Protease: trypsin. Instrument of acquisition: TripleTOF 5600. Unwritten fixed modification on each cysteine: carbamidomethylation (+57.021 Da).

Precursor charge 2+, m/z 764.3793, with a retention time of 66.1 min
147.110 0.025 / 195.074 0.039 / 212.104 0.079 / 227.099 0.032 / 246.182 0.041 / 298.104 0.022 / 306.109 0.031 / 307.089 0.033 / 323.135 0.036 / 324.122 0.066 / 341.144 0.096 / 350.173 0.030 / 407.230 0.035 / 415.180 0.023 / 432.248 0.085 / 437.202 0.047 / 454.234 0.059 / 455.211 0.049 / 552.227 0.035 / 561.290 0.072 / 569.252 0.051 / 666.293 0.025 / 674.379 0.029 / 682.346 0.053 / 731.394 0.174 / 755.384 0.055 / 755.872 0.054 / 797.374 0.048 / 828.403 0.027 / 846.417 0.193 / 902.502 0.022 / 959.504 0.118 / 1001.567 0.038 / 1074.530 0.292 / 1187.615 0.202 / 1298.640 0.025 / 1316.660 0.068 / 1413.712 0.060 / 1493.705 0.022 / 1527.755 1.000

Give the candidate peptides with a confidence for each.
NPELDIDGLEGEVK - firm, 99%

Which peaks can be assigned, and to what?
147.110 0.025 y_1 / 195.074 0.039 b_2-NH3 / 212.104 0.079 b_2 / 227.099 0.032 unknown / 246.182 0.041 y_2 / 298.104 0.022 unknown / 306.109 0.031 unknown / 307.089 0.033 unknown / 323.135 0.036 b_3-H2O / 324.122 0.066 b_3-NH3 / 341.144 0.096 b_3 / 350.173 0.030 unknown / 407.230 0.035 unknown / 415.180 0.023 DGLE internal / 432.248 0.085 y_4 / 437.202 0.047 b_4-NH3 / 454.234 0.059 b_4 / 455.211 0.049 PELD internal / 552.227 0.035 b_5-NH3 / 561.290 0.072 y_5 / 569.252 0.051 b_5 / 666.293 0.025 unknown / 674.379 0.029 y_6 / 682.346 0.053 b_6 / 731.394 0.174 y_7 / 755.384 0.055 prec-H2O²⁺ / 755.872 0.054 prec-NH3²⁺ / 797.374 0.048 b_7 / 828.403 0.027 y_8-H2O / 846.417 0.193 y_8 / 902.502 0.022 unknown / 959.504 0.118 y_9 / 1001.567 0.038 unknown / 1074.530 0.292 y_10 / 1187.615 0.202 y_11 / 1298.640 0.025 y_12-H2O / 1316.660 0.068 y_12 / 1413.712 0.060 y_13 / 1493.705 0.022 unknown / 1527.755 1.000 prec

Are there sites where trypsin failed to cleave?
None.